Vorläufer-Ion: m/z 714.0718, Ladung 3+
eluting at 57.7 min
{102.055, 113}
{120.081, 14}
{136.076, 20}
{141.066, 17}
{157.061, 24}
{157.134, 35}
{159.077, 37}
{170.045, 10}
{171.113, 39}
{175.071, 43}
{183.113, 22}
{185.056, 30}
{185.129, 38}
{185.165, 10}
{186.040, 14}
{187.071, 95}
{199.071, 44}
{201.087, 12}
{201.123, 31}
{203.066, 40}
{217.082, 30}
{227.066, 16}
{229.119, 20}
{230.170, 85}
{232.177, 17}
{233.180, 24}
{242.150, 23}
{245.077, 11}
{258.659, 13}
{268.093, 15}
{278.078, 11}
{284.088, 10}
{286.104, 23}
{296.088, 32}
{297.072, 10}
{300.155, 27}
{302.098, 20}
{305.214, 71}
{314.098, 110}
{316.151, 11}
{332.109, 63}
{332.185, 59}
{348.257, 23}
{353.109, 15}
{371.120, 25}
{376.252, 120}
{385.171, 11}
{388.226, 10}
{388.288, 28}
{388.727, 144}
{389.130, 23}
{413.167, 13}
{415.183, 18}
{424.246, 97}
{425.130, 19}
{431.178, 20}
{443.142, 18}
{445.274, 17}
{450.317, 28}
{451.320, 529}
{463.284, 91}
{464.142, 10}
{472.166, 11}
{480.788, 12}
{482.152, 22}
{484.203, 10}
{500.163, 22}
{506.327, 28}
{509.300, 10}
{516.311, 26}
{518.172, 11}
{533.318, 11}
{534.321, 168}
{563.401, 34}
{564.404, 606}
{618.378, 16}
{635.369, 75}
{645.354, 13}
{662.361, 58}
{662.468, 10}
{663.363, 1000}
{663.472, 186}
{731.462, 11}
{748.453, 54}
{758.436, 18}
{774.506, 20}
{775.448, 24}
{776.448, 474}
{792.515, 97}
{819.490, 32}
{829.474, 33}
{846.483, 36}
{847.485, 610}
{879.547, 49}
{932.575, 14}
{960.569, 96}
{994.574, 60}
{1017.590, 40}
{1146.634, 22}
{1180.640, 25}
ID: (tmtpro)-ASAELALGEN(deam)SEVLK(tmtpro)
Match probability: 0.99
Mods: a TMTpro tag on the N-terminus, deamidation on N10 and a TMTpro tag on K15 | Formula: C81[13C]14H160N18[15N]4O32 | Precursor error: +0.7 ppm | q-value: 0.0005 | Protein match: Aspartate aminotransferase, mitochondrial (GOT2, P00505) | Position in protein: 108-122 | Organism: Homo sapiens | Neutral mass: 2139.194 Da
Labelled peaks: y(1) 451.320, y(2) 564.404, y(3) 663.472, y(4) 792.515, y(5) 879.547, y(6) 994.574, y(8) 1180.640, b(1) 376.252, b(2) 463.284, b(3) 534.321, b(4) 663.363, b(5) 776.448, b(6) 847.485, b(7) 960.569, b(8) 1017.590, b(9) 1146.634, y(4)-H2O 774.506, b(2)-H2O 445.274, b(3)-H2O 516.311, b(4)-H2O 645.354, b(5)-H2O 758.436, b(6)-H2O 829.474, a(1) 348.257, a(3) 506.327, a(4) 635.369, a(5) 748.453, a(6) 819.490, a(7) 932.575, internal-SA-H2O 141.066, internal-LA-CO 157.134, internal-SA 159.077, internal-LG 171.113, internal-N(deam)S-CO 175.071, internal-N(deam)S-H2O 185.056, internal-LA 185.129, internal-GE 187.071, internal-SE-H2O 199.071, internal-AE 201.087, internal-EV-CO 201.123, internal-N(deam)S 203.066, internal-SE 217.082, internal-EN(deam)-H2O 227.066, internal-EV 229.119, internal-ALG 242.150, internal-EN(deam) 245.077, internal-GEN(deam)-H2O 284.088, internal-LGE 300.155, internal-GEN(deam) 302.098, internal-EN(deam)S-H2O 314.098, internal-SEV 316.151, internal-EN(deam)S 332.109, internal-GEN(deam)S 389.130, internal-LGEN(deam) 415.183, internal-N(deam)SEV 431.178, imm. E 102.055, intact tag 305.214

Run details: Sampled organism(s): Homo sapiens. Conditions of this sample: strain: PC3; fraction: 5. Proteins were subjected to digestion with trypsin. The measurements used Q Exactive as the mass spectrometer and HCD for fragmentation.